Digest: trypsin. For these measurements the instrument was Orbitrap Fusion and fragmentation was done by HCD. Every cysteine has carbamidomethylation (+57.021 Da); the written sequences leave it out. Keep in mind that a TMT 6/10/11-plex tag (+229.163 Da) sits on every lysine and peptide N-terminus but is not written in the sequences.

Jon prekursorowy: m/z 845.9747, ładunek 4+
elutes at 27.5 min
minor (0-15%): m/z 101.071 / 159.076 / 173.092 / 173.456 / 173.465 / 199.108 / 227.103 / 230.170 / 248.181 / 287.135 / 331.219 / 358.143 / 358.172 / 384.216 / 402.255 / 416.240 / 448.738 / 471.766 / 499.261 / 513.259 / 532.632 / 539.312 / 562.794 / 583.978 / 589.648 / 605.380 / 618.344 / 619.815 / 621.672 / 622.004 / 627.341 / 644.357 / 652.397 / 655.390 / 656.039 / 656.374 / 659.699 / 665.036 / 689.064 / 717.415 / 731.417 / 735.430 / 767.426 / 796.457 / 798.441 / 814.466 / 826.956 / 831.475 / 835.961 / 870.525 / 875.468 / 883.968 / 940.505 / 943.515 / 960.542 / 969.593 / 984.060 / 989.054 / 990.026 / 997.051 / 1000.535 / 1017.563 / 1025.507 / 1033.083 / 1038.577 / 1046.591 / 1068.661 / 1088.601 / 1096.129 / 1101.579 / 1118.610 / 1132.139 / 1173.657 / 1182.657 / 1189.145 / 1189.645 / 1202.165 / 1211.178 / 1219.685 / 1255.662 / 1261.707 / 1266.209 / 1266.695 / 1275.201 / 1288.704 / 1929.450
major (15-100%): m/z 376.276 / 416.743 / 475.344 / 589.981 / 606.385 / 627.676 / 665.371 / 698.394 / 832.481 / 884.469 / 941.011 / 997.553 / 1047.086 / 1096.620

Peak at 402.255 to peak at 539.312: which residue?
Observed difference: 137.057. Matching residue: histidine (H). Residue mass: 137.059.

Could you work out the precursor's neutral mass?
3379.870 Da, where the mass equals 4 times (m/z − 1.00728).

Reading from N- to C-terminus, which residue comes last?
It is lysine (K).

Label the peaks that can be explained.
y1+ +K 376.28; y2+ +V 475.34; y3+ +M 606.39; y4+ +E 735.43; y5+ +P 832.48; y5++ 416.74; y6+ +Q 960.54; y7+ +G 1017.56; y8+ +T 1118.61; y9+ +A 1189.65; y10+ +V 1288.70; b1+ +T 331.22; b2+ +A 402.26; b3+ +H 539.31; b4+ +L 652.40; b5+ +D 767.43; b5++ 384.22; b6++ +E 448.74; b7+ +E 1025.51; b7++ 513.26; b8++ +V 562.79; b9++ +N 619.82; b10++ +K 798.44; b10+++ 532.63; b11++ +G 826.96; b12++ +D 884.47; b12+++ 589.98; b13++ +I 941.01; b13+++ 627.68; b14++ +L 997.55; b14+++ 665.37; b15++ +V 1047.09; b15+++ 698.39; b16++ +V 1096.62; b16+++ 731.42; b17++ +A 1132.14; b18++ +T 1182.66; b19++ +G 1211.18; b20++ +Q 1275.20; y4-H2O+ 717.42; y5-H2O+ 814.47; y6-NH3+ 943.52; y6-H2O++ 471.77; y7-NH3+ 1000.54; y8-NH3+ 1101.58; b12-H2O++ 875.47; b15-NH3++ 1038.58; b18-H2O++ 1173.66; b19-H2O++ 1202.17; b20-H2O++ 1266.21; b20-NH3++ 1266.70; internal TG 159.08; internal AT 173.09; internal PE-CO 199.11; internal PE 227.10; internal TGQ 287.14; internal PEM 358.14; internal ATGQ 358.17; internal NKGD 644.36; imm(Q) 101.07; tag ion 230.17

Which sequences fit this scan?
TAHLDEEVNKGDILVVATGQPEMVK (confidence 0.99)

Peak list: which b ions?
b1, b2, b3, b4, b5, b6, b7, b8, b9, b10, b11, b12, b13, b14, b15, b16, b17, b18, b19 and b20.

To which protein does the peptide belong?
C-1-tetrahydrofolate synthase, cytoplasmic (MTHFD1, P11586), residues 199 to 223.